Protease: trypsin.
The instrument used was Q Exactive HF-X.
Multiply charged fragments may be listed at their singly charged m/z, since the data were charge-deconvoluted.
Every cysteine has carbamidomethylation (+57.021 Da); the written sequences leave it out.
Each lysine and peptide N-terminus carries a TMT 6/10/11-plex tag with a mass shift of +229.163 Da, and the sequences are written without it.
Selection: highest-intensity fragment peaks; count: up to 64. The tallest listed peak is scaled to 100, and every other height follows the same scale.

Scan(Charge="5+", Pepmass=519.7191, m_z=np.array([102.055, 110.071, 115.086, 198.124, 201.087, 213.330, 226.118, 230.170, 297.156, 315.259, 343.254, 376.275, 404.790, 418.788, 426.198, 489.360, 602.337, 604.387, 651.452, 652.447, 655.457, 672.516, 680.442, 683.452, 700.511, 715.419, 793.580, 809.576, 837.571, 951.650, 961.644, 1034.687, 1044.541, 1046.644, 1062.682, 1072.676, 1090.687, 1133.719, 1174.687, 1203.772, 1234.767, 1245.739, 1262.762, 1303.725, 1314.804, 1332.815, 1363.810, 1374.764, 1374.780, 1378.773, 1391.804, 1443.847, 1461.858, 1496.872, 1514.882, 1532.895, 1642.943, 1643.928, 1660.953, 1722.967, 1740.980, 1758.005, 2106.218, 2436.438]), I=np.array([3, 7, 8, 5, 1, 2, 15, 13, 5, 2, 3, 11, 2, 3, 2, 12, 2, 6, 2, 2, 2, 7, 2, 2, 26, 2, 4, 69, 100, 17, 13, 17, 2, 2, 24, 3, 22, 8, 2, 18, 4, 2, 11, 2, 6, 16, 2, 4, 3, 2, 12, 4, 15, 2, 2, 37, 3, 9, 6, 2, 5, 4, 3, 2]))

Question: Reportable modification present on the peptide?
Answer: No, none to report.

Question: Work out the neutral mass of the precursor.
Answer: 2593.559 Da, from (m/z − 1.00728) × 5.

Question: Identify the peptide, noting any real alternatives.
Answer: LKHPQAEEIEKDIK
Confidence in the match: 0.99

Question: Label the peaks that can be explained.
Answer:
376.275 → y1 +K
489.360 → y2 +I
604.387 → y3 +D
961.644 → y4 +K
1090.687 → y5 +E
1203.772 → y6 +I
1332.815 → y7 +E
1461.858 → y8 +E
1532.895 → y9 +A
1660.953 → y10 +Q
1758.005 → y11 +P
343.254 → b1 +L
700.511 → b2 +K
837.571 → b3 +H
1062.682 → b5 +PQ
1133.719 → b6 +A
1262.762 → b7 +E
1391.804 → b8 +E
2106.218 → b12
1072.676 → y5-H2O
1314.804 → y7-H2O
1443.847 → y8-H2O
1514.882 → y9-H2O
1642.943 → y10-H2O
1643.928 → y10-NH3
1740.980 → y11-NH3
1245.739 → b7-NH3
1374.780 → b8-NH3
315.259 → a1
672.516 → a2
809.576 → a3
1034.687 → a5
1234.767 → a7
1363.810 → a8
198.124 → int(PQ-CO)
201.087 → int(AE)
226.118 → int(PQ)
297.156 → int(PQA)
426.198 → int(PQAE)
602.337 → int(EKD)
715.419 → int(IEKD)
102.055 → Imm-E
110.071 → Imm-H
230.170 → whole tag